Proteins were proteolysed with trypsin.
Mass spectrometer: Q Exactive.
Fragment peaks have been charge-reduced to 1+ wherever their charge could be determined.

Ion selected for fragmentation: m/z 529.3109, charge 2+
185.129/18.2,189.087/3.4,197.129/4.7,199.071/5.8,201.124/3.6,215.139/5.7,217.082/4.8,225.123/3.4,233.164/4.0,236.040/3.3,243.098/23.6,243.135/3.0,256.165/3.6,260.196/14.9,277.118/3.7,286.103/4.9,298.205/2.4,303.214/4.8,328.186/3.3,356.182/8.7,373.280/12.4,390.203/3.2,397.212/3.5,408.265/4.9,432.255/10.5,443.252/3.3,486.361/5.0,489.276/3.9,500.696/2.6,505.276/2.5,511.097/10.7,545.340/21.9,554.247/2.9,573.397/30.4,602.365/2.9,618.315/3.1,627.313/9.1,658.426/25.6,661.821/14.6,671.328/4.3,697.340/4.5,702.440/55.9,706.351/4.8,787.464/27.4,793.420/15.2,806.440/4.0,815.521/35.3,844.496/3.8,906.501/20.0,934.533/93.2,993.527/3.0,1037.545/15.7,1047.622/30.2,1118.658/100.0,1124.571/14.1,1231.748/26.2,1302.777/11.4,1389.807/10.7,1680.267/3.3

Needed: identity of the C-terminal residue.
Residue: lysine (K).

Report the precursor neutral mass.
The calculation (m/z − 1.00728) × 2 returns 1056.607 Da.

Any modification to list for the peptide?
Yes, the peptide is modified: acetylation on the N-terminus.

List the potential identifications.
#1 [Acetyl]-AELESILLK (very strong, 99%)

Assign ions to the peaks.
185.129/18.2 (?),189.087/3.4 (?),197.129/4.7 (?),199.071/5.8 (?),201.124/3.6 (?),215.139/5.7 (?),217.082/4.8 (?),225.123/3.4 (?),233.164/4.0 (?),236.040/3.3 (?),243.098/23.6 (b2),243.135/3.0 (?),256.165/3.6 (?),260.196/14.9 (y2),277.118/3.7 (?),286.103/4.9 (?),298.205/2.4 (?),303.214/4.8 (?),328.186/3.3 (a3),356.182/8.7 (b3),373.280/12.4 (y3),390.203/3.2 (?),397.212/3.5 (?),408.265/4.9 (y7^2+),432.255/10.5 (?),443.252/3.3 (int LESI),486.361/5.0 (y4),489.276/3.9 (?),500.696/2.6 (?),505.276/2.5 (?),511.097/10.7 (?),545.340/21.9 (?),554.247/2.9 (b5-H2O),573.397/30.4 (y5),602.365/2.9 (?),618.315/3.1 (?),627.313/9.1 (?),658.426/25.6 (?),661.821/14.6 (?),671.328/4.3 (?),697.340/4.5 (?),702.440/55.9 (y6),706.351/4.8 (?),787.464/27.4 (?),793.420/15.2 (?),806.440/4.0 (?),815.521/35.3 (y7),844.496/3.8 (?),906.501/20.0 (?),934.533/93.2 (?),993.527/3.0 (?),1037.545/15.7 (?),1047.622/30.2 (?),1118.658/100.0 (?),1124.571/14.1 (?),1231.748/26.2 (?),1302.777/11.4 (?),1389.807/10.7 (?),1680.267/3.3 (?)

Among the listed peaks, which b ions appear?
b2 and b3.

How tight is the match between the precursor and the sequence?
The calculated value is m/z 529.3106, and the resulting error is +0.5 ppm.